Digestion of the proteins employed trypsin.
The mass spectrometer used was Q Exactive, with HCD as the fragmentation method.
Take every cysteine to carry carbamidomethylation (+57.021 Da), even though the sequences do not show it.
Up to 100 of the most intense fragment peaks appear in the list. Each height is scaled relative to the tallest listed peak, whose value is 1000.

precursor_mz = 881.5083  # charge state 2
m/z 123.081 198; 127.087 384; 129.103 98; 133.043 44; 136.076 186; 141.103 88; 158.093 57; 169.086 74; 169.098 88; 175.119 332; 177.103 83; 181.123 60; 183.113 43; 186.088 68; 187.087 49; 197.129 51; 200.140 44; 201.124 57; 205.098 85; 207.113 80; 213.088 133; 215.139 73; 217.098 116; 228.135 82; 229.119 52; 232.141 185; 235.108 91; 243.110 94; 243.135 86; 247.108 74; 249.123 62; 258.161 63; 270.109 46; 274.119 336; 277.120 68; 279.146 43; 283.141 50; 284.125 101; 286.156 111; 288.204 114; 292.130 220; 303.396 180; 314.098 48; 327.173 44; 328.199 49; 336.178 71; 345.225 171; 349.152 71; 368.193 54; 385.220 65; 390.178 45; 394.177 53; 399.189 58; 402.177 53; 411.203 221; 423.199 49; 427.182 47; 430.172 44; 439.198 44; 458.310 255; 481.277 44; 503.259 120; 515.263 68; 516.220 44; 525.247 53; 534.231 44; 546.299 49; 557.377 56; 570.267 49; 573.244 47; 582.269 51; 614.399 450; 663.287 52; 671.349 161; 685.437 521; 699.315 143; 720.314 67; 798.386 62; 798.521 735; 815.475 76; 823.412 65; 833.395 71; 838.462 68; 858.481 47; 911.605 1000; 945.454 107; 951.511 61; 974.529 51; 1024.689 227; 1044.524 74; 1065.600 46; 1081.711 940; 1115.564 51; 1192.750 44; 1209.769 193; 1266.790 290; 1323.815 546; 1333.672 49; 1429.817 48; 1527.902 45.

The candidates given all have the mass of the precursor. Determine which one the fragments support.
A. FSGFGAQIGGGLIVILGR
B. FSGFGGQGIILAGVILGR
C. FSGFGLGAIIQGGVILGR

B: FSGFGGQGIILAGVILGR. Count of matched b and y ions: 11 for A, 18 for B and 12 for C.

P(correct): 99%
Ions assigned: y9 911.605, y11 1081.711, y8 798.521, y14 1323.815, y7 685.437, y6 614.399, b3-H2O 274.119, y1 175.119, y13 1266.790, y4 458.310, y10 1024.689, a4 411.203, b3 292.130, y12 1209.769, y2 232.141, y3 345.225, b2-H2O 217.098, int(GGQ) 243.110, b2 235.108, int(GF) 205.098, int(GF-CO) 177.103, int(AGV) 228.135, a2 207.113, int(SGFG) 349.152, b9-H2O 833.395, int(GQ) 186.088, b8-H2O 720.314, y1-NH3 158.093, y5 557.377, b7-H2O 663.287, y3-NH3 328.199, int(FGGQ) 390.178, y16 1527.902, b4 439.198, y12-NH3 1192.750